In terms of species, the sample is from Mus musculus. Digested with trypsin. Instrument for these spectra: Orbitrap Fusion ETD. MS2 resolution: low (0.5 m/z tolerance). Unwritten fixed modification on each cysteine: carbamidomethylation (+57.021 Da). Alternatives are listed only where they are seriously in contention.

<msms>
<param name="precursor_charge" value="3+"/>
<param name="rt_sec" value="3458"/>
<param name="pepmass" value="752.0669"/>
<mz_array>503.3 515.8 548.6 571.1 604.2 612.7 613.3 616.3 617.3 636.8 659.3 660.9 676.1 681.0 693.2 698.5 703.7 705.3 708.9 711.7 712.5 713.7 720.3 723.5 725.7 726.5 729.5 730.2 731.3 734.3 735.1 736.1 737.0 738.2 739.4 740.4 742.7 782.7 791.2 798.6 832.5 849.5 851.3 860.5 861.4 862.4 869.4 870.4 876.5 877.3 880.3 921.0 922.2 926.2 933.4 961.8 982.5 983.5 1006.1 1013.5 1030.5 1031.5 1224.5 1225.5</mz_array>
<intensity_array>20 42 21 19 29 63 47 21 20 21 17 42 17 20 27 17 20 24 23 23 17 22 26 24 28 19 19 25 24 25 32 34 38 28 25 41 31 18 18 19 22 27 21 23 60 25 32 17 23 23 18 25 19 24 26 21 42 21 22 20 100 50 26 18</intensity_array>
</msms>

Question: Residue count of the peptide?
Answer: 20 residues long.

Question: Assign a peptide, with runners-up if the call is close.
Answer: {"MEERLPILNQPTSEIVASAR": "confident, 99%"}

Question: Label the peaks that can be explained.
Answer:
- 503.3: y5
- 515.8: y10²⁺
- 612.7: b10²⁺
- 616.3: y6
- 636.8: y12²⁺
- 659.3: b5
- 798.6: y15²⁺
- 832.5: y8
- 869.4: b7
- 870.4: b7 isotope
- 876.5: b15²⁺
- 926.2: b16²⁺
- 933.4: y9
- 961.8: b17²⁺
- 982.5: b8
- 983.5: b8 isotope
- 1013.5: y10-NH3
- 1030.5: y10
- 1031.5: y10 isotope
- 1224.5: b10
- 1225.5: b10 isotope

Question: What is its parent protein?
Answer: Perilipin-2 (Plin2, P43883), residues 90 to 109.